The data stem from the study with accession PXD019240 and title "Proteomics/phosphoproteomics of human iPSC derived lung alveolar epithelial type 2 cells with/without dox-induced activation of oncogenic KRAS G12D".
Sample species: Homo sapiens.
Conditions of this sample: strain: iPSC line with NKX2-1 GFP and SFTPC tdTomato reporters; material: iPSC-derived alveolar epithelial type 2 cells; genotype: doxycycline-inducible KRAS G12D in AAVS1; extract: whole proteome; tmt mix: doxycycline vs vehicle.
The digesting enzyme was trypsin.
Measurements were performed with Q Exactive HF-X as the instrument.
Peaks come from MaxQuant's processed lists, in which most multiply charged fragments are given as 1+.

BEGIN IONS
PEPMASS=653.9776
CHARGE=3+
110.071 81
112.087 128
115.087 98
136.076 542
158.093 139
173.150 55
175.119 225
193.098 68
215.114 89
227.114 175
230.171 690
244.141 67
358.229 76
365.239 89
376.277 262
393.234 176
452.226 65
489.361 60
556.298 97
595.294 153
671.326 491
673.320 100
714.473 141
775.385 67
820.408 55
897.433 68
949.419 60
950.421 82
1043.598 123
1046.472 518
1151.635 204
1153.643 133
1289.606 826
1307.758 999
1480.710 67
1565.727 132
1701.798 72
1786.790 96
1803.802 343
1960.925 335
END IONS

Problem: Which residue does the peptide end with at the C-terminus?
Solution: R = arginine.

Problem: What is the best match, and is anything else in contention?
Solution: [+229.1629]-YYDSRPGGYGYGYGR
Posterior probability: 0.99

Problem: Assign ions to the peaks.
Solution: immonium R-NH3 = 112.087; immonium Y = 136.076; y1-NH3+ = 158.093; y1+ = 175.119; y2-NH3+ = 215.114; tag ion = 230.171; internal-SR = 244.141; a1+ = 365.239; b1+ = 393.234; y4+ = 452.226; b2+ = 556.298; b3+ = 671.326; b10++ = 673.320; b5-NH3+ = 897.433; y9+ = 949.419; y10+ = 1046.472; y12+ = 1289.606; b12+ = 1565.727

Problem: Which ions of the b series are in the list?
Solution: b1, b2, b3, b10 and b12.